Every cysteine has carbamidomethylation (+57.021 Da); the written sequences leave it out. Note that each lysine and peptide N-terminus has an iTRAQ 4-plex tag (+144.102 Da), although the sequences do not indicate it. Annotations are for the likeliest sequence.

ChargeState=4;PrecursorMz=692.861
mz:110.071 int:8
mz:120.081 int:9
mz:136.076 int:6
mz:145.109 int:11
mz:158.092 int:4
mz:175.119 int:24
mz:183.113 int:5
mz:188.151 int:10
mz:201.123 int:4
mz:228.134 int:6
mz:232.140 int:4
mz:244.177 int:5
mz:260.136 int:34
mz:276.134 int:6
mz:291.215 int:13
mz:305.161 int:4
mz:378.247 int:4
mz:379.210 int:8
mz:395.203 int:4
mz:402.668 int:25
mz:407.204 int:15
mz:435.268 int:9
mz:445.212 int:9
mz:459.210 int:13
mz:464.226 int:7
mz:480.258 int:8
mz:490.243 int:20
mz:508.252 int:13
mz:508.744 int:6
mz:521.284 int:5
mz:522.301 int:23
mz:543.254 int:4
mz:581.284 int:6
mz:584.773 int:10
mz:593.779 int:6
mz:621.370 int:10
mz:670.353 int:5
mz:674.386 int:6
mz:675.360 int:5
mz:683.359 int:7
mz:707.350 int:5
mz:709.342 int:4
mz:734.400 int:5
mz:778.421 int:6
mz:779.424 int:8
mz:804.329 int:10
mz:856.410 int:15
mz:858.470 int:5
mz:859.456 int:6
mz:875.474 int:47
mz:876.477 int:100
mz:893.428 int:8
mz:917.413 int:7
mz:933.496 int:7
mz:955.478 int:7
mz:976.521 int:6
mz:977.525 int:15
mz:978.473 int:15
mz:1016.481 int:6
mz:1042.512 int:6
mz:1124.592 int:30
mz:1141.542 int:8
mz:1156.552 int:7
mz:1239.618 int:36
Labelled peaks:
ion	m/z
y1	291.215
y2	378.247
y3	435.268
y4	522.301
y5	621.370
b5	804.329
b5++	402.668
b6	917.413
b6++	459.210
b7	1016.481
b7++	508.744
b23++	1239.618
b8-H2O++	543.254
b9-H2O++	593.779
imm. H	110.071
imm. Y	136.076
cleaved tag	145.109
Interpretation: YEHDDIVSTVTVLSSGTQAVSGSK (good, 90%)
Mods: only the fixed ones | Calculated mass: 2767.4120 Da | Matched intensity: 26% | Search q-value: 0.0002 | Protein match: Methylosome protein WDR77 (Wdr77, Q99J09) | Residues: 122-145 | Species: Mus musculus

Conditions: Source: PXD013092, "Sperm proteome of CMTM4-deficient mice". The sample under study is from Mus musculus. Experimental condition: material: sperm; itraq mix: Cmtm4 knockout and wild type. Cleaved with trypsin. Recorded on Q Exactive.